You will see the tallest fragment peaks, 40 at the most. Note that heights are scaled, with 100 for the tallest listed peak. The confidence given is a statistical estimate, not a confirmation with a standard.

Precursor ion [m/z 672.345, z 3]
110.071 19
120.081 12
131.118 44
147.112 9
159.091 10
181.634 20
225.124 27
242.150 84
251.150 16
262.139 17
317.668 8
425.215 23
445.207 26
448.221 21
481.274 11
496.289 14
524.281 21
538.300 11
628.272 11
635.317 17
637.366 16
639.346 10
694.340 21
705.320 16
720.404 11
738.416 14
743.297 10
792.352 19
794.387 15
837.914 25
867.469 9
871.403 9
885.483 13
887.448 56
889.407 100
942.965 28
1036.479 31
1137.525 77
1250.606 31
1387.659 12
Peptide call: LQVSSLHITFPSGAEWDK, probability 99%
Modified residues: none
Molecular formula: C92H139N23O28
Cleavages seen: 13 of 17
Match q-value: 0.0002
Neutral mass: 2014.013 Da
Order not fixed by the main ion series: L1-Q2, S5-L6, G13-E15
Explained peaks:
110.071 19 imm. H
120.081 12 imm. F
131.118 44 ?
147.112 9 y1
159.091 10 imm. W
181.634 20 ?
225.124 27 b2-NH3
242.150 84 b2
251.150 16 LH internal
262.139 17 y2
317.668 8 ?
425.215 23 SSLH internal
445.207 26 y8²⁺
448.221 21 y3
481.274 11 b9-H2O²⁺
496.289 14 ?
524.281 21 ?
538.300 11 ?
628.272 11 PSGAEW internal
635.317 17 ?
637.366 16 ?
639.346 10 ?
694.340 21 y12²⁺
705.320 16 y6
720.404 11 ?
738.416 14 ?
743.297 10 ?
792.352 19 y7
794.387 15 y14²⁺
837.914 25 y15²⁺
867.469 9 ?
871.403 9 y8-H2O
885.483 13 ?
887.448 56 y16²⁺
889.407 100 y8
942.965 28 y17-NH3²⁺
1036.479 31 y9
1137.525 77 y10
1250.606 31 y11
1387.659 12 y12

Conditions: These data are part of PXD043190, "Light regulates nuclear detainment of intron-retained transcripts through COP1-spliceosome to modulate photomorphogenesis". The sample under study is from Arabidopsis thaliana. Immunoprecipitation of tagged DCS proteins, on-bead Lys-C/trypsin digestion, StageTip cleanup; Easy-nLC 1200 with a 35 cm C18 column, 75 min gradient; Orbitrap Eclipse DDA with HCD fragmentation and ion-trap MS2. Experimental condition: genotype: DCS3 overexpression (HA tag); treatment: immunoprecipitation bait DCS3 (HA tag). The protease here was trypsin. Note that fragmentation was by HCD.